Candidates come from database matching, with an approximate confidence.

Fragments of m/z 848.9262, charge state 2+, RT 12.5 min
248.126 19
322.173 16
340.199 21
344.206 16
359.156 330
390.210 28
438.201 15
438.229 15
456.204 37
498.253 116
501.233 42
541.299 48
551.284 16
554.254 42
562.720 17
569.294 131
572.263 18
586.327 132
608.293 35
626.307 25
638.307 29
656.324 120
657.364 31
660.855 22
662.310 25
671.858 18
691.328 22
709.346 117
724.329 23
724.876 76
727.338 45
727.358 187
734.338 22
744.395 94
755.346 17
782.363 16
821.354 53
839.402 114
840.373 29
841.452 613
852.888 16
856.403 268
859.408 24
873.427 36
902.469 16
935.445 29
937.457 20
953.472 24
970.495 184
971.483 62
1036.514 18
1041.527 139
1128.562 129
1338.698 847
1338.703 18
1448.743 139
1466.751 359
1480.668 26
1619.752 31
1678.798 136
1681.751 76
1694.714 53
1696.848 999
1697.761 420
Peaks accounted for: b3 = 359.156, y4 = 390.210, b4-H2O = 438.201, b4 = 456.204, int(PLSAE) = 498.253, a5 = 541.299, b5-H2O = 551.284, b5 = 569.294, y6 = 586.327, b6-H2O = 638.307, b6 = 656.324, y7 = 657.364, y14-H2O²⁺ = 660.855, b7-H2O = 709.346, y15-H2O²⁺ = 724.876, b7 = 727.358, y8 = 744.395, y9 = 841.452, b8 = 856.403, b9-H2O = 935.445, b9 = 953.472, y10 = 970.495, y11 = 1041.527, y12 = 1128.562, y14 = 1338.703, y15-H2O = 1448.743, y15 = 1466.751, p = 1696.848
Suggested sequence: TEQPLSAEPSAPVSGAR
Estimated confidence: 0.99
PTMs: none | Molecular formula: C71H117N21O27 | Precursor error: -2.9 ppm | Cleavages seen: 11 of 16 | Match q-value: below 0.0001 | Protein's organism: Akkermansia muciniphila | Observed mass: 1695.838 Da

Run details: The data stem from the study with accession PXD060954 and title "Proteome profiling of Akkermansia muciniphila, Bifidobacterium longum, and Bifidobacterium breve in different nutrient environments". The origin of the sample is Akkermansia muciniphila ATCC BAA-835. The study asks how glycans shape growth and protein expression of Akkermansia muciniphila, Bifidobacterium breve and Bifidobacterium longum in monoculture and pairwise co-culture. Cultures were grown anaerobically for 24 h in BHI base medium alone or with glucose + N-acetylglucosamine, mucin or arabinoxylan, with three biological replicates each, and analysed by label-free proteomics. Conditions of this sample: strain: ATCC BAA-835; treatment: monoculture; medium: BHI base medium; material: cell pellet; time: 24 h. Proteins were digested with trypsin. Which instrument? timsTOF Pro.